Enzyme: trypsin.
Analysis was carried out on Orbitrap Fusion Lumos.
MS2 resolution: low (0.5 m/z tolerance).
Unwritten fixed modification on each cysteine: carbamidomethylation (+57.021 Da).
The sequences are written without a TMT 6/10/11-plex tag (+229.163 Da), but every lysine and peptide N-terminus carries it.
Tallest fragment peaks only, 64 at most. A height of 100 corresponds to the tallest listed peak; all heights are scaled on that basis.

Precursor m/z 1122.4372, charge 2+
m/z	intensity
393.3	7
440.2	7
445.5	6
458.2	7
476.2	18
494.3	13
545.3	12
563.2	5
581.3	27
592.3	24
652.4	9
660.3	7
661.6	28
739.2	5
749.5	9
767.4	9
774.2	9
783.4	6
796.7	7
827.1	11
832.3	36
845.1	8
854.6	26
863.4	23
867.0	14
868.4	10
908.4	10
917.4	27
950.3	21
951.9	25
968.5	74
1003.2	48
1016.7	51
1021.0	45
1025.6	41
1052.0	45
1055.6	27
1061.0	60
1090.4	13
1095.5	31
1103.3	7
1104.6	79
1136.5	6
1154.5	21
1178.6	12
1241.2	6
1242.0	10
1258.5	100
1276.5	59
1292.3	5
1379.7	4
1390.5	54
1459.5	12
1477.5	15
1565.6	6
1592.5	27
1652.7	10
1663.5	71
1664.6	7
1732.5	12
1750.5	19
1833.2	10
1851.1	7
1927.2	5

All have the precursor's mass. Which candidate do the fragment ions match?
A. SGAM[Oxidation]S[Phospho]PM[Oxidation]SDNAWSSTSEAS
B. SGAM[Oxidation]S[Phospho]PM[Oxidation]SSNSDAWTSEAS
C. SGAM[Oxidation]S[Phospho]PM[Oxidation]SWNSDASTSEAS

Option C. Matched b and y ions: 15 for A, 11 for B and 21 for C.

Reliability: 98%
Ion assignments: y_4 393.3, y_5-H2O 476.2, y_5 494.3, y_6-H2O 563.2, y_6 581.3, b_4 592.3, y_7 652.4, y_8 767.4, y_9 854.6, y_10-H2O 950.3, y_10 968.5, b_7 1003.2, b_8 1090.4, y_11-H2O 1136.5, y_11 1154.5, b_9-H3PO4 1178.6, b_9-H2O 1258.5, b_9 1276.5, b_10-H3PO4 1292.3, b_11-H3PO4 1379.7, b_10 1390.5, b_11-H2O 1459.5, b_11 1477.5, b_13-H3PO4 1565.6, b_12 1592.5, y_15 or b_14-H3PO4 1652.7, b_13 1663.5, b_13 iso1 1664.6, b_14-H2O 1732.5, b_14 1750.5